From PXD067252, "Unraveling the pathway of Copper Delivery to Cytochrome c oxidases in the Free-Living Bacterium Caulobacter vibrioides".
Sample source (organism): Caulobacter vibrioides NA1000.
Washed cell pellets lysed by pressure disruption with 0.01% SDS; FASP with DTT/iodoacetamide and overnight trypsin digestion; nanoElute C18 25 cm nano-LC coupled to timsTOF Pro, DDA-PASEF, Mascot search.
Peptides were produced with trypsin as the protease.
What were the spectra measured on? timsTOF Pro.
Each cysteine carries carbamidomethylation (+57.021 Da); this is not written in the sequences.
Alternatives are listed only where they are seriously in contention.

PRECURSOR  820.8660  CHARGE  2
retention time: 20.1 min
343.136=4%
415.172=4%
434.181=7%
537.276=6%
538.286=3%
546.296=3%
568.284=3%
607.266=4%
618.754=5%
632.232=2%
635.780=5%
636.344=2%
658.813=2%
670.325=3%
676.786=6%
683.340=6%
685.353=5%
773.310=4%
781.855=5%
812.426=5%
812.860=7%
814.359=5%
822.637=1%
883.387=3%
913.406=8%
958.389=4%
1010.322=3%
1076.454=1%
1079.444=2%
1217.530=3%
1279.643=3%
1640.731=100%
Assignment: LDAAGHYDDHEIER, strong
Theoretical neutral mass: 1639.7227 Da; Precursor error: -3.2 ppm; Backbone bonds with an ion: 6 of 13; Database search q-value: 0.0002; Precursor neutral mass: 1639.717 Da; Stretches of unproven order: L1-A4, E11-R14
Assigned peaks:
546.296 y4
683.340 y5
913.406 y7
1076.454 y8
607.266 y9++
635.780 y10++
958.389 b9
1640.731 prec